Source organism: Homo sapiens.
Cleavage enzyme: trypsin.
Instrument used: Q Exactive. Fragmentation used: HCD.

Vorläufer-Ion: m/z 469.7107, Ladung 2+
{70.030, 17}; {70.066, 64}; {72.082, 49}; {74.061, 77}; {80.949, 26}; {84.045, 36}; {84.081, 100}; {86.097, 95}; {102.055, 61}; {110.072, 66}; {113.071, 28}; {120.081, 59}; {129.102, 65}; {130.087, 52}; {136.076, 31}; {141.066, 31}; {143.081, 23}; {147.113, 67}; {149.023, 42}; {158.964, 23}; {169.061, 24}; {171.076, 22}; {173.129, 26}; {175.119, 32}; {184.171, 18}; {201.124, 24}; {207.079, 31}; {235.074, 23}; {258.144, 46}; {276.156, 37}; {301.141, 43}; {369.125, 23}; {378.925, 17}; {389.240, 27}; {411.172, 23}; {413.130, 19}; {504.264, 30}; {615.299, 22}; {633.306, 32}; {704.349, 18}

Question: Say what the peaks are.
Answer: 147.11 = y1 +K | 276.16 = y2 +E | 389.24 = y3 +I | 504.26 = y4 +D | 633.31 = y5 +E | 704.35 = y6 +A | 235.07 = b2 +M[+15.9949]S | 129.10 = y1-H2O | 130.09 = y1-NH3 | 258.14 = y2-H2O | 615.30 = y5-H2O | 171.08 = b2-CH4SO | 207.08 = a2 | 84.05 = Imm-E-H2O | 84.08 = Imm-K-NH3 | 86.10 = Imm-L/I | 102.06 = Imm-E

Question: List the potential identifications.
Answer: M[+15.9949]SAEDIEK
Probability: 0.99

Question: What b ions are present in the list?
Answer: b2.